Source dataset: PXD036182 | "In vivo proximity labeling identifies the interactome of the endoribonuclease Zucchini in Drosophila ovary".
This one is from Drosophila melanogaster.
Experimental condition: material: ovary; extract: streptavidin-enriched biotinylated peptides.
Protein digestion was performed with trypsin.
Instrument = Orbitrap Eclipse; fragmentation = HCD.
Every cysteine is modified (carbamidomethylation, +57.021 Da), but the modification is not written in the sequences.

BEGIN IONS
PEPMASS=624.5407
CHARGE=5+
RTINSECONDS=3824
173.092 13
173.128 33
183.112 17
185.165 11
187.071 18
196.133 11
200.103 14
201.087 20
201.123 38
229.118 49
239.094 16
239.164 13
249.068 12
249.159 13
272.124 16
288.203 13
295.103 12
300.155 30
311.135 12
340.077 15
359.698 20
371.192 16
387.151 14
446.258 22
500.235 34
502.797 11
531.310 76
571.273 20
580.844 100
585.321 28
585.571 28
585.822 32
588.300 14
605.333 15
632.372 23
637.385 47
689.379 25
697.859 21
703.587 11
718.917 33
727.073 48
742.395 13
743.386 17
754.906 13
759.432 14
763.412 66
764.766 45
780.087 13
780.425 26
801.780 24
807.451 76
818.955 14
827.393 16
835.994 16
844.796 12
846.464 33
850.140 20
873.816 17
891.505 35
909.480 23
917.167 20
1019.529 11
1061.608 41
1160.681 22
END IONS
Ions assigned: 632.372 is y5, 763.412 is y6 +M, 891.505 is y7 +K, 446.258 is y7 2+, 502.797 is y8 2+ +L, 1061.608 is y9 +G, 531.310 is y9 2+, 1160.681 is y10 +V, 580.844 is y10 2+, 637.385 is y11 2+ +I, 718.917 is y12 2+ +Y, 818.955 is y14 2+ +AE, 689.379 is y17 3+ +RIC, 727.073 is y18 3+ +L, 764.766 is y19 3+ +L, 807.451 is y20 3+ +Q, 850.140 is y21 3+ +Q, 873.816 is y22 3+ +A, 229.118 is b2 +LD, 300.155 is b3 +A, 371.192 is b4 +A, 500.235 is b5 +E, 571.273 is b6 +A, 827.393 is b8 +QQ, 605.333 is b11 2+ +LLR, 201.123 is a2, 780.425 is parent 4+, 173.092 is int. AE-CO, 187.071 is int. DA, 200.103 is int. AQ, 201.087 is int. AE, 272.124 is int. AAE, 387.151 is int. DAAE
Candidate: LDAAEAQQLLRICAEYIVGLKMETVRK
Posterior probability: 99%
PTMs: only the fixed ones; Elemental formula: C136H232N38O41S2; Calculated monoisotopic mass: 3117.6679 Da; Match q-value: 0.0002; Observed mass: 3117.667 Da; Stretches of unproven order: L1-D2, I12-C13, A14-E15, E23-K27